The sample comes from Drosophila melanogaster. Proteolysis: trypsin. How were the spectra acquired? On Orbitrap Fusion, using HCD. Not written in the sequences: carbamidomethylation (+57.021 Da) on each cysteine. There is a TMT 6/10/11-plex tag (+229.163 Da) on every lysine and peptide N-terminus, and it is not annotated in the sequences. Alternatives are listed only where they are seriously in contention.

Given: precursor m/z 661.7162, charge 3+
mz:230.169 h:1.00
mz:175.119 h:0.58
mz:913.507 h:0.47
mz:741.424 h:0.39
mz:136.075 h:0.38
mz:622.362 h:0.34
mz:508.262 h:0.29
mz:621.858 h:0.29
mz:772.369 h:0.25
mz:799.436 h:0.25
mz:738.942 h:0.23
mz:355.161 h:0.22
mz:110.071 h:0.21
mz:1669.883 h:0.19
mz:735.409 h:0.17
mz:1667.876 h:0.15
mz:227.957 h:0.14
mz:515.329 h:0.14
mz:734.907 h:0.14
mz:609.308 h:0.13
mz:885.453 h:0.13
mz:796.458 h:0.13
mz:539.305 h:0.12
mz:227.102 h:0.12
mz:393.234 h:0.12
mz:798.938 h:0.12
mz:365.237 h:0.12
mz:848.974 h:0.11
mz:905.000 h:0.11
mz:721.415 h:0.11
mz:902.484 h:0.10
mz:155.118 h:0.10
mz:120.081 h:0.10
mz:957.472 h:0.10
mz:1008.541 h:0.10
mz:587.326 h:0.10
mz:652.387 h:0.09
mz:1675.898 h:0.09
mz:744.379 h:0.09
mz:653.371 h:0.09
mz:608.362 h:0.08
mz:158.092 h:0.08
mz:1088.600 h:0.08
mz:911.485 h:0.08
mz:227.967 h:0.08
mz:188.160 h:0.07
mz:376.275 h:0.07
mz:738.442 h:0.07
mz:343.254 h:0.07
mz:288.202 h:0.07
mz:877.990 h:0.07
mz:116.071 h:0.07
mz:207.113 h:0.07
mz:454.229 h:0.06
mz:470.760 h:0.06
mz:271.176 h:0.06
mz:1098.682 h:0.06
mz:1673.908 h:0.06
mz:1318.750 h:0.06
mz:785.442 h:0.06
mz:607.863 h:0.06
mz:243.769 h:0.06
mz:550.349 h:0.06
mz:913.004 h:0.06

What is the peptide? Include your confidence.
YDTYLKPEQVLR
Posterior probability: 99%
Also possible: none in contention

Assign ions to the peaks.
imm. Y at 136.075 | y1-NH3 at 158.092 | y1 at 175.119 | intact tag at 230.169 | y2-NH3 at 271.176 | y2 at 288.202 | int. PEQ at 355.161 | a1 at 365.237 | b1 at 393.234 | int. PEQV at 454.229 | b2 at 508.262 | y4 at 515.329 | b3 at 609.308 | b6++ at 621.858 | b6++ M+1 at 622.362 | b8++ at 734.907 | b8++ M+1 at 735.409 | y10++ at 738.442 | y6 at 741.424 | a4 at 744.379 | b4 at 772.369 | b9++ at 798.938 | b5 at 885.453 | y7 at 1098.682